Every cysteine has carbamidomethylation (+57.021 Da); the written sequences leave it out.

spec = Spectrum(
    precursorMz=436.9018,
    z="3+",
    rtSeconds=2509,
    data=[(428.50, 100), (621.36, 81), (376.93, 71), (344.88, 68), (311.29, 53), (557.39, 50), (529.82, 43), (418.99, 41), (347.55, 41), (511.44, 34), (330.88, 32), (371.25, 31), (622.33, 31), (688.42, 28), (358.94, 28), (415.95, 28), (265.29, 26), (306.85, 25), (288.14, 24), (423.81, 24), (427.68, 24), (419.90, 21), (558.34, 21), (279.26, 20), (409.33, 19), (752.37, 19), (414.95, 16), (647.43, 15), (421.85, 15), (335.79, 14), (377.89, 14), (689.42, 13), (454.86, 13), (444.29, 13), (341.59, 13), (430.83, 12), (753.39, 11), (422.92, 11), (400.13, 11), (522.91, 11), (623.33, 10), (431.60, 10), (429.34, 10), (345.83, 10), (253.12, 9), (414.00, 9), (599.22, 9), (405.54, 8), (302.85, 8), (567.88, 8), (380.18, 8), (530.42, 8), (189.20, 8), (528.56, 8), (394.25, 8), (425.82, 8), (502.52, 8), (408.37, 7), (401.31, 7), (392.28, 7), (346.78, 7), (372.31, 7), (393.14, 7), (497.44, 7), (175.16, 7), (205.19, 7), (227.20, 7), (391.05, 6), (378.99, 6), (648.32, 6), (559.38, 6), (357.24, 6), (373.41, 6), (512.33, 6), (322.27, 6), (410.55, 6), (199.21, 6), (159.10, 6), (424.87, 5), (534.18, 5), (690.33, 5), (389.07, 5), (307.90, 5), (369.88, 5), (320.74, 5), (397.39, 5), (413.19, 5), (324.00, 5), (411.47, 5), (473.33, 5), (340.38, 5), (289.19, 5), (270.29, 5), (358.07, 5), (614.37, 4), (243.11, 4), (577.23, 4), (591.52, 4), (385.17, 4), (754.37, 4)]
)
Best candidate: SRSLLMWM[+15.9949]LR
Probability: 75%
Close rivals: SRSLLMW[+15.9949]MLR - 20%
Same sequence; the site is what is uncertain.
What each peak is under the best match:
m/z 159.10: imm W
m/z 175.16: y1
m/z 279.26: b5++
m/z 288.14: y2
m/z 311.29: y4++
m/z 344.88: b6++
m/z 376.93: y5++
m/z 444.29: b4
m/z 511.44: b8++
m/z 557.39: b5
m/z 558.34: b5 iso1
m/z 567.88: b9++
m/z 621.36: y4
m/z 622.33: y4 iso1
m/z 688.42: b6
m/z 689.42: b6 iso1
m/z 752.37: y5
m/z 753.39: y5 iso1

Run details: Experimental condition: run type: standard; material: synthetic tryptic peptide pool. Data were collected with CID fragmentation on Orbitrap Fusion ETD. Fragment tolerance: 0.5 m/z. The peptides are synthetic standards.